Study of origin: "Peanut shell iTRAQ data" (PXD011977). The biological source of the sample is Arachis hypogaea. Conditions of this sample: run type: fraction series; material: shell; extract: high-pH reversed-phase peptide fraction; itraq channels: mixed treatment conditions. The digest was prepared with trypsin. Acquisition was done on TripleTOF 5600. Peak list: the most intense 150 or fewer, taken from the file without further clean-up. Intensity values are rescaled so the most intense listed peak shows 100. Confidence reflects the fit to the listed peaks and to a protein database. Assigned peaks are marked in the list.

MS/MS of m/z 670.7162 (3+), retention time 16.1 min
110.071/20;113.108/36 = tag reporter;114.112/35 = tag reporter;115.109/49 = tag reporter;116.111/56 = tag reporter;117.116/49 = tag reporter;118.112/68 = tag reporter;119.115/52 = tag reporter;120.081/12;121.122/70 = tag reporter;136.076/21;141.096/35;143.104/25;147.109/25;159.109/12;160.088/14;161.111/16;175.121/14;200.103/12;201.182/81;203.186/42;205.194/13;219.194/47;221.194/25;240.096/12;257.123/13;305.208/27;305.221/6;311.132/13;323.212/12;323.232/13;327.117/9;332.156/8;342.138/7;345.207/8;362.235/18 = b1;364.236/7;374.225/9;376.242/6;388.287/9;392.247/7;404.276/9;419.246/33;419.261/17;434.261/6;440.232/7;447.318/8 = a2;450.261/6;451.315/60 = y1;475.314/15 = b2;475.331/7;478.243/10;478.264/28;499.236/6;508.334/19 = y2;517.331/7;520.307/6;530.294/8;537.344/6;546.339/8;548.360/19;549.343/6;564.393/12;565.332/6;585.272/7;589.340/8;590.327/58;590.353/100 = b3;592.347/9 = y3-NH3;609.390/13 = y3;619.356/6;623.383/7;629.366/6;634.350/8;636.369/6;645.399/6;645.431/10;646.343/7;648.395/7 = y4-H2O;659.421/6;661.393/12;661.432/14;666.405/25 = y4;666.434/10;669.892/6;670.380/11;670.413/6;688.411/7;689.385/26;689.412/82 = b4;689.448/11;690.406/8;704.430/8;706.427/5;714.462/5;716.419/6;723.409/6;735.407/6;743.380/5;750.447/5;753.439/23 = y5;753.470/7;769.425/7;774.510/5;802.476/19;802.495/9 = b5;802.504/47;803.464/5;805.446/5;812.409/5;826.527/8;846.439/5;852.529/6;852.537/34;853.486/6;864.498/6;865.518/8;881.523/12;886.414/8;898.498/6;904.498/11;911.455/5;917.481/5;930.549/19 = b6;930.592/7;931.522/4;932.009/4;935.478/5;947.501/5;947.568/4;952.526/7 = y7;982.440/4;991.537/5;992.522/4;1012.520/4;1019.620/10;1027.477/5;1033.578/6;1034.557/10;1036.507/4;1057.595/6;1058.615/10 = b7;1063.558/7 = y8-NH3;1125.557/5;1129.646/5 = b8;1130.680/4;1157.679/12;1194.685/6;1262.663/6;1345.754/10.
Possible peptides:
1. [iTRAQ8plex]-GLDVIQQAQSGTGK[iTRAQ8plex] (prob. 99%)
PTMs: an iTRAQ 8-plex tag on the N-terminus and an iTRAQ 8-plex tag on K14; Elemental formula: C72[13C]14H148N24[15N]2O28; Precursor mass error: -4.9 ppm; Measured neutral mass: 2009.127 Da